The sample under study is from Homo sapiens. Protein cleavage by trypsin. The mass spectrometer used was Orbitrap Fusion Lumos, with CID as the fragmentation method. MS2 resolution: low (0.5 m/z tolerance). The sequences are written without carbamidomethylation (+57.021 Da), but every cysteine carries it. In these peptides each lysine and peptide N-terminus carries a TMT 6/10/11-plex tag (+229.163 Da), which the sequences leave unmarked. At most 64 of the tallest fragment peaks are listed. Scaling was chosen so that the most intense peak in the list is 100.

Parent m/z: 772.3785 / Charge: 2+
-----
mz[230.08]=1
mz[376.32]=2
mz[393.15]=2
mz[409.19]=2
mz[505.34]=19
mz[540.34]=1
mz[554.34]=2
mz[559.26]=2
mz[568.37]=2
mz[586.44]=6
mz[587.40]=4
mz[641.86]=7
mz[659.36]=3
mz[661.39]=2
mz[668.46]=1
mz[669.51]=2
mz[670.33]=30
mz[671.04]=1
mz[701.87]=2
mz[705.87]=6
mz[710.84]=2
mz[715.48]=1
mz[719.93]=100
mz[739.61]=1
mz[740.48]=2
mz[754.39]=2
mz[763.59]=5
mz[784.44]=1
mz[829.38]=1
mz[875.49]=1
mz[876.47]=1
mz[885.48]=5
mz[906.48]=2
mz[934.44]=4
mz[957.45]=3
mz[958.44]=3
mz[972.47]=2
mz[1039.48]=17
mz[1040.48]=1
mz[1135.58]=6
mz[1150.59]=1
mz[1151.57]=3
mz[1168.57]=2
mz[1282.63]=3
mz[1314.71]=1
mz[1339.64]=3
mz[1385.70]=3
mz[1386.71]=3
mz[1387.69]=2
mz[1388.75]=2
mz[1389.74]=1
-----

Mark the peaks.
409.19 (y4) | 659.36 (y6 +SY) | 1039.48 (y10) | 505.34 (b3 +SST) | 885.48 (b7) | 972.47 (b8 +S) | 1135.58 (b9 +Y) | 1282.63 (b10 +F) | 1339.64 (b11 +G) | 763.59 (parent-18(2+)) | 1040.48 (y10 isotope)

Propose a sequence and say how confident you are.
SSTPPGESYFGVS
Est. probability: 99%

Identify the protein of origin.
Serine/arginine repetitive matrix protein 2 (SRRM2, Q9UQ35), residues 1041 to 1053.

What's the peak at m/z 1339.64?
At m/z 1339.64: b11, corresponding to the first 11 residues (SSTPPGESYFG), charge 1+.